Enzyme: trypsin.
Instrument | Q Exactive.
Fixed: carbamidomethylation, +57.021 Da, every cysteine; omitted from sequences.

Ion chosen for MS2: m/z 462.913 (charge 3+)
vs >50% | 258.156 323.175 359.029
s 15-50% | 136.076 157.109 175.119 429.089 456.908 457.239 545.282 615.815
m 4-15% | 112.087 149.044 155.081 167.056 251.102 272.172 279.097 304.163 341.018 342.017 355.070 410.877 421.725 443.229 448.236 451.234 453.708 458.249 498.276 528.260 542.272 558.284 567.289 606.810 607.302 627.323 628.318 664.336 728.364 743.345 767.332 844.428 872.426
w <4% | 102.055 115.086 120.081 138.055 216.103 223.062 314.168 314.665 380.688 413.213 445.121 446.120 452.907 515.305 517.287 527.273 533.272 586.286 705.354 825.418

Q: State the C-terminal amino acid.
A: Arginine, written R.

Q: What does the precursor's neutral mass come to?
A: 1385.717 Da, from (m/z − 1.00728) × 3.

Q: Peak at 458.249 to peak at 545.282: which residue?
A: A residue mass of 87.032, that of serine (S), matches the observed gap of 87.033.

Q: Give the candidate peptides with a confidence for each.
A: RPGFSPTESRPR (0.99)

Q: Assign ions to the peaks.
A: y1 = 175.119 | y2 = 272.172 | y4 = 515.305 | y4^2+ = 258.156 | y7^2+ = 421.725 | y10^2+ = 567.289 | y11^2+ = 615.815 | y11^3+ = 410.877 | b4 = 458.249 | b5 = 545.282 | b8 = 872.426 | b10^2+ = 558.284 | b11^2+ = 606.810 | y1-H2O = 157.109 | y4-NH3 = 498.276 | y5-NH3 = 627.323 | y5-NH3^2+ = 314.168 | y6-NH3 = 728.364 | y7-NH3 = 825.418 | y7-NH3^2+ = 413.213 | y11-NH3^2+ = 607.302 | b5-H2O = 527.273 | b5-NH3 = 528.260 | a5 = 517.287 | a8 = 844.428 | precursor-H2O^3+ = 456.908 | precursor-NH3^3+ = 457.239 | PG internal = 155.081 | imm. E = 102.055 | imm. R-NH3 = 112.087 | imm. F = 120.081